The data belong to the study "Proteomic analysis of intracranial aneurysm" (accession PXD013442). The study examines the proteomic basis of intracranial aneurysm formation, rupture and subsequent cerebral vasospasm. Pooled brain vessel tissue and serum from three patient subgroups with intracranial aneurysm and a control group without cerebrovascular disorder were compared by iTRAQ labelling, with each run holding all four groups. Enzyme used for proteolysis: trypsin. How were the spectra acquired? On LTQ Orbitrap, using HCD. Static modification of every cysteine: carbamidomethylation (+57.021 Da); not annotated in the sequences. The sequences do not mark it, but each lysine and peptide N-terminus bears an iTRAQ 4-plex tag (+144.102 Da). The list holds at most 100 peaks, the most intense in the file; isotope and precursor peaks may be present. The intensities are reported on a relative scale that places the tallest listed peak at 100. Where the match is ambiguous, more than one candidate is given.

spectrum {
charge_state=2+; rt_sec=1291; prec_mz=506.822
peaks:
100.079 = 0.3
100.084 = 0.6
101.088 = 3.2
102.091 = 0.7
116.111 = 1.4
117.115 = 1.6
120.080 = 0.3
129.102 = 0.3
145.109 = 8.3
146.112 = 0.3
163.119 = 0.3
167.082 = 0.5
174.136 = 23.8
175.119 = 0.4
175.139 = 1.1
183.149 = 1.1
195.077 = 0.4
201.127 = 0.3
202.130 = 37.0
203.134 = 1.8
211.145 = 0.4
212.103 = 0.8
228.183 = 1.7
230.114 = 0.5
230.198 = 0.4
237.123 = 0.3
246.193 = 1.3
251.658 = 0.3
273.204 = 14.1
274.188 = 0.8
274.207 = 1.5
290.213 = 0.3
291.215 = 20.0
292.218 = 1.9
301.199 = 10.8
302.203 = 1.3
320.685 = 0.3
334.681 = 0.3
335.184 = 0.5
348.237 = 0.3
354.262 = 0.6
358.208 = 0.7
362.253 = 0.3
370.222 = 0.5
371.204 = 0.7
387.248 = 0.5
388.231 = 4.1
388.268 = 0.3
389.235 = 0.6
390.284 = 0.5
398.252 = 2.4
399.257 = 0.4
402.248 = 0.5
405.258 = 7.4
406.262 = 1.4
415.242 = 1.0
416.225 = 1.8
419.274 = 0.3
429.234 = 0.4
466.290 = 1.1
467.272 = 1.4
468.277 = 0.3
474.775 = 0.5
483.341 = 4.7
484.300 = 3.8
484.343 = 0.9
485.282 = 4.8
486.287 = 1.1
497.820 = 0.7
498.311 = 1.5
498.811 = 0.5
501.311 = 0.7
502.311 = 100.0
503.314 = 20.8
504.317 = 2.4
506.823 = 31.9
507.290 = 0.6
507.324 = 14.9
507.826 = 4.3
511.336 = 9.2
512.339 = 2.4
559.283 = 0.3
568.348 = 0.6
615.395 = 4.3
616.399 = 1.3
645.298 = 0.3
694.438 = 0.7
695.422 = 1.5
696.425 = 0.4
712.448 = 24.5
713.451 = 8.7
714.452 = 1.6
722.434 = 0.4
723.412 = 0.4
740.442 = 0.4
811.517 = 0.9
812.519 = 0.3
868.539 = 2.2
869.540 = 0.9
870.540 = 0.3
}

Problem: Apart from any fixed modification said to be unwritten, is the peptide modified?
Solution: No.

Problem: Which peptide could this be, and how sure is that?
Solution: GVPIPNK
Assignment confidence: 99%

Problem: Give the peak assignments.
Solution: 291.215 -> y1+ | 405.258 -> y2+ | 502.311 -> y3+ | 615.395 -> y4+ | 712.448 -> y5+ | 811.517 -> y6+ | 202.130 -> b1+ | 301.199 -> b2+ | 398.252 -> b3+ | 511.336 -> b4+ | 722.434 -> b6+ | 274.188 -> y1-NH3+ | 387.248 -> y2-H2O+ | 388.231 -> y2-NH3+ | 484.300 -> y3-H2O+ | 485.282 -> y3-NH3+ | 695.422 -> y5-NH3+ | 174.136 -> a1+ | 273.204 -> a2+ | 483.341 -> a4+ | 694.438 -> a6+ | 497.820 -> p-H2O++ | 498.311 -> p-NH3++ | 506.823 -> p++ | 183.149 -> int(PI-CO) | 211.145 -> int(PI) | 212.103 -> int(PN) | 145.109 -> tag ion | 116.111 -> reporter ion | 117.115 -> reporter ion | 146.112 -> tag ion 13C | 175.139 -> a1+ 13C | 203.134 -> b1+ 13C | 274.207 -> a2+ 13C | 292.218 -> y1+ 13C | 302.203 -> b2+ 13C | 389.235 -> y2-NH3+ 13C | 399.257 -> b3+ 13C | 406.262 -> y2+ 13C | 484.343 -> a4+ 13C | 486.287 -> y3-NH3+ 13C | 498.811 -> p-NH3++ 13C | 503.314 -> y3+ 13C | 504.317 -> y3+ 13C2 | 507.324 -> p++ 13C | 507.826 -> p++ 13C2 | 512.339 -> b4+ 13C | 616.399 -> y4+ 13C | 696.425 -> y5-NH3+ 13C | 713.451 -> y5+ 13C | 714.452 -> y5+ 13C2 | 812.519 -> y6+ 13C

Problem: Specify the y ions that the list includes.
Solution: y1, y2, y3, y4, y5 and y6.

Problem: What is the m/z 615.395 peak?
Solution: What appears at m/z 615.395 is y4+, namely the last 4 residues (IPNK), charge 1+.

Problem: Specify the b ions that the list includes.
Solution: b1, b2, b3, b4 and b6.